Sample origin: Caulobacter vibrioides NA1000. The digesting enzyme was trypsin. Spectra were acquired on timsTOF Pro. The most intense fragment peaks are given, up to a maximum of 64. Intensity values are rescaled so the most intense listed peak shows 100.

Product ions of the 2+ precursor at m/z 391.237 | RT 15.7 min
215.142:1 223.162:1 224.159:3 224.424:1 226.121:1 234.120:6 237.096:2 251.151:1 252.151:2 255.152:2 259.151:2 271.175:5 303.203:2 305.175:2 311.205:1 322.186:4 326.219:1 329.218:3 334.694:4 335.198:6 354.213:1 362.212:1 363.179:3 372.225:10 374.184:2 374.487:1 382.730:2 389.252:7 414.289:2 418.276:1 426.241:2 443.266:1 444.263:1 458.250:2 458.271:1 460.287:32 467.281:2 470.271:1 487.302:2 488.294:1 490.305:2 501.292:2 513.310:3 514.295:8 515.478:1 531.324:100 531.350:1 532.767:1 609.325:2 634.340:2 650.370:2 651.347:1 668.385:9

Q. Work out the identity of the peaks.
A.
* 389.252 = y3
* 460.287 = y4
* 531.324 = y5
* 668.385 = y6
* 334.694 = y6^2
* 251.151 = b2
* 322.186 = b3
* 271.175 = y2-17
* 372.225 = y3-17
* 443.266 = y4-17
* 513.310 = y5-18
* 514.295 = y5-17
* 650.370 = y6-18
* 651.347 = y6-17
* 382.730 = p-17^2

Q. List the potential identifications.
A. LHAATLR
Posterior probability: 0.99
Close rivals: nothing close

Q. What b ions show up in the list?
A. b2 and b3.